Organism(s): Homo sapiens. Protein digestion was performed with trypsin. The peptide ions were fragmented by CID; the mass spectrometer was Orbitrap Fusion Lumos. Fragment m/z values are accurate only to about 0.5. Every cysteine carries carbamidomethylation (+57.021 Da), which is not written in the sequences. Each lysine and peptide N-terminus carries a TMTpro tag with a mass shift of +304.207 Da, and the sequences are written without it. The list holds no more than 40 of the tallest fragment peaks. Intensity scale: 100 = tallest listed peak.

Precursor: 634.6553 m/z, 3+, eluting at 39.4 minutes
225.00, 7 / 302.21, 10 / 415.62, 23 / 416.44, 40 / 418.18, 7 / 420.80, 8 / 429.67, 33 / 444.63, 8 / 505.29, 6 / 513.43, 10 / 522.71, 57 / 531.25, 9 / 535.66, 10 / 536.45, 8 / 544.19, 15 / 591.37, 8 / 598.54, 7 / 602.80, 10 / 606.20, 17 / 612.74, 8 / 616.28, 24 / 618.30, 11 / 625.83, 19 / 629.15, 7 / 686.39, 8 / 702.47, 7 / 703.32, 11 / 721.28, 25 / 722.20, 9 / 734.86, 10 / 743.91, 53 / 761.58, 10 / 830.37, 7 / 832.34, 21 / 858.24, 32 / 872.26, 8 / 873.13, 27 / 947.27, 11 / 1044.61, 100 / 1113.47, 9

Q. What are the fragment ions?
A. 531.25 [y_4] | 832.34 [y_7] | 947.27 [y_8] | 1044.61 [y_9] | 522.71 [y_9++] | 591.37 [y_10++] | 418.18 [b_1] | 505.29 [b_2] | 721.28 [b_4] | 858.24 [b_5] | 429.67 [b_5++] | 535.66 [b_7++] | 686.39 [b_10++] | 743.91 [b_11++] | 625.83 [y_11-H2O++] | 616.28 [b_3-H2O] | 703.32 [b_4-H2O] | 612.74 [b_9-H2O++] | 734.86 [b_11-H2O++] | 606.20 [a_3] | 830.37 [a_5] | 416.44 [y_3 or y_7++] | 722.20 [b_4 isotope]

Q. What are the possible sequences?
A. LSESHPDATEDLQR
P(correct): 0.99
Other candidates: none found

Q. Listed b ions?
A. b1, b2, b4, b5, b7, b10 and b11.

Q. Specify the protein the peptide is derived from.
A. Spectrin alpha chain, erythrocytic 1 (SPTA1, P02549), residues 1249 to 1262.